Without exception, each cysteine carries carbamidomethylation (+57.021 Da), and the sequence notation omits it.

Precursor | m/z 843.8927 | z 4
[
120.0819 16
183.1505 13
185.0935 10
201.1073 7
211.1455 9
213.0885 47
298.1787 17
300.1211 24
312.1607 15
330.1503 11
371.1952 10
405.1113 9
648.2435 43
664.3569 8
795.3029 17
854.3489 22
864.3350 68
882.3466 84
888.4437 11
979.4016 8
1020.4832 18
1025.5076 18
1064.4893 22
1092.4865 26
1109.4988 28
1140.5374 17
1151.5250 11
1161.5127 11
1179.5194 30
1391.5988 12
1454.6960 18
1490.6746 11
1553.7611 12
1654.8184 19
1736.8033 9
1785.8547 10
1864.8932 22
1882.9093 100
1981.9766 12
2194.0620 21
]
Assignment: RCSEDFSPLSPDVPMTVNTVDHSHSTTVEK - confident
Modified residues: only the fixed ones | Calculated mass: 3371.5398 Da | Explained intensity: 87% | Cleavages seen: 15 of 29 | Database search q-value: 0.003 | From protein: Zinc finger FYVE domain-containing protein 16 (ZFYVE16, Q7Z3T8) | Residues: 894-923 | Observed mass: 3371.542 Da | Residues the ladder does not order: R1-D5, F6-S7, P11-D12, N18-V20, S23-H24, S25-K30
Fragment ions: 664.3569 -> y6+, 888.4437 -> y8+, 1025.5076 -> y9+, 1140.5374 -> y10+, 1454.6960 -> y13+, 1553.7611 -> y14+, 1654.8184 -> y15+, 1785.8547 -> y16+, 1882.9093 -> y17+, 1981.9766 -> y18+, 2194.0620 -> y20+, 648.2435 -> b5+, 882.3466 -> b7+, 979.4016 -> b8+, 1092.4865 -> b9+, 1179.5194 -> b10+, 1391.5988 -> b12+, 1490.6746 -> b13+, 1864.8932 -> y17-H2O+, 864.3350 -> b7-H2O+, 1161.5127 -> b10-H2O+, 854.3489 -> a7+, 1064.4893 -> a9+, 1151.5250 -> a10+, 183.1505 -> int PL-CO, 185.0935 -> int SP, 211.1455 -> int PL, 213.0885 -> int PD, 298.1787 -> int SPL, 300.1211 -> int SPD, 330.1503 -> int PMT, 120.0819 -> immonium F

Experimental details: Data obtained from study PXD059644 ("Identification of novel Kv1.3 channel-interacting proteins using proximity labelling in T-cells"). Species sampled: Homo sapiens. The sample: strain: Jurkat clone E6-1; material: cells; medium: RPMI-1640 with 10% FBS. Digested with trypsin. Note that the instrument was Q Exactive. Fragment m/z values are singly charged equivalents where a charge could be assigned, and as recorded otherwise.